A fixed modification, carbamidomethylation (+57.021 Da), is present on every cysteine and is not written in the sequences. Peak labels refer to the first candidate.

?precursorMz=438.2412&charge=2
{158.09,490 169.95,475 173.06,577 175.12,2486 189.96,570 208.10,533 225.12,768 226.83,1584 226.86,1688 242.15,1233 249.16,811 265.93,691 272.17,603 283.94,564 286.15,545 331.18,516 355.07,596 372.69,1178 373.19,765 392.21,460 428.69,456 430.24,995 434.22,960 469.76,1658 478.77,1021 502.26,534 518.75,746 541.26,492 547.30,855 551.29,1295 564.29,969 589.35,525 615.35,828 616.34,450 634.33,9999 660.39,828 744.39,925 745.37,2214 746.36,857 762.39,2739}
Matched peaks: 175.12 -> y1 +R | 434.22 -> y3 +MQ | 547.30 -> y4 +L | 634.33 -> y5 +S | 762.39 -> y6 +Q | 242.15 -> b2 +IQ | 158.09 -> y1-NH3 | 286.15 -> y2-NH3 | 744.39 -> y6-H2O | 745.37 -> y6-NH3 | 372.69 -> y6-H2O^2 | 373.19 -> y6-NH3^2 | 225.12 -> b2-NH3
Likeliest peptide: IQSLMQR (0.99)
Mods: none
Explained intensity: 54%
Cleavages seen: 5 of 6
Source protein: Chromosome partition protein MukB (mukB, Q8XDG0)
Position in protein: 594-600
Measured neutral mass: 874.468 Da
Order not fixed by the main ion series: M5-Q6

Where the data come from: The sample comes from Escherichia coli. Conditions of this sample: material: cells. The peptides come from proteins digested with trypsin. Fragmented by HCD.